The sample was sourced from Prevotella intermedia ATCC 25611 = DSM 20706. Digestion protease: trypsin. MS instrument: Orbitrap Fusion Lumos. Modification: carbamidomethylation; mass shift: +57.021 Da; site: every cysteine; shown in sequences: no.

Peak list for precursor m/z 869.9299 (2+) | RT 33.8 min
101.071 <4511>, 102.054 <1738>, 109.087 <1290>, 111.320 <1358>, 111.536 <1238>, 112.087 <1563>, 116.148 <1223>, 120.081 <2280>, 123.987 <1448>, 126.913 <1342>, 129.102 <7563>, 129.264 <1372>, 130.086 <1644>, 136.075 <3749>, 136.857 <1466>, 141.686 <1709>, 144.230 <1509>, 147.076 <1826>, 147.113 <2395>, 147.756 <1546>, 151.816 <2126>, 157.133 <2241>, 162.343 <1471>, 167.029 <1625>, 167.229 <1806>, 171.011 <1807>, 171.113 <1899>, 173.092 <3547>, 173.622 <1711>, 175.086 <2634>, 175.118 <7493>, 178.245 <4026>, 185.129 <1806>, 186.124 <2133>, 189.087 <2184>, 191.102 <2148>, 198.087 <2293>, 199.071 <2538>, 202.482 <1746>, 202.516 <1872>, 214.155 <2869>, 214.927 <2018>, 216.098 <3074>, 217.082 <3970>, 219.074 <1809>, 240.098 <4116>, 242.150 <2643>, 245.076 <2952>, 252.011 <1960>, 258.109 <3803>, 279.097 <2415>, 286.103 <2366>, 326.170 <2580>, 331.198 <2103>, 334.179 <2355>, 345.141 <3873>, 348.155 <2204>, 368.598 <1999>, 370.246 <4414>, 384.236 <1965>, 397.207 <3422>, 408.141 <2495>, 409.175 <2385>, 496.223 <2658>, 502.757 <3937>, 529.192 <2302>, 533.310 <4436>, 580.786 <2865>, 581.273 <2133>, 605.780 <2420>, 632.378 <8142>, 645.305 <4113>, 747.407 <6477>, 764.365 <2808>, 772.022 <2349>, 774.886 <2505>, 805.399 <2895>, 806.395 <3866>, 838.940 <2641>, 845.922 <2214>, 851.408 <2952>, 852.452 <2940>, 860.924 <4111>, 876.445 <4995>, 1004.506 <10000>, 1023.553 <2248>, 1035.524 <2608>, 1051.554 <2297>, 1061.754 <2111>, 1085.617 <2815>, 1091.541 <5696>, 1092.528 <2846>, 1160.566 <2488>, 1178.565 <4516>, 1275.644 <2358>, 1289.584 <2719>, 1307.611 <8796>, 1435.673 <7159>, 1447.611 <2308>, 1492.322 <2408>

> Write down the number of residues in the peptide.
16 residues long.

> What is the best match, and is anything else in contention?
* KGLAYVDEQSSEQIAT	99%

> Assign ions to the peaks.
191.102 = y2, 186.124 = b2, 370.246 = b4, 533.310 = b5, 632.378 = b6, 747.407 = b7, 876.445 = b8, 1004.506 = b9, 502.757 = b9²⁺, 1091.541 = b10, 1178.565 = b11, 1307.611 = b12, 1435.673 = b13, 774.886 = b14²⁺, 102.054 = y1-H2O, 173.092 = y2-H2O, 1160.566 = b11-H2O, 580.786 = b11-H2O²⁺, 581.273 = b11-NH3²⁺, 645.305 = b12-H2O²⁺, 860.924 = precursor-H2O²⁺, 242.150 = internal GLA, 334.179 = internal AYV, 345.141 = internal EQS, 101.071 = immonium Q, 136.075 = immonium Y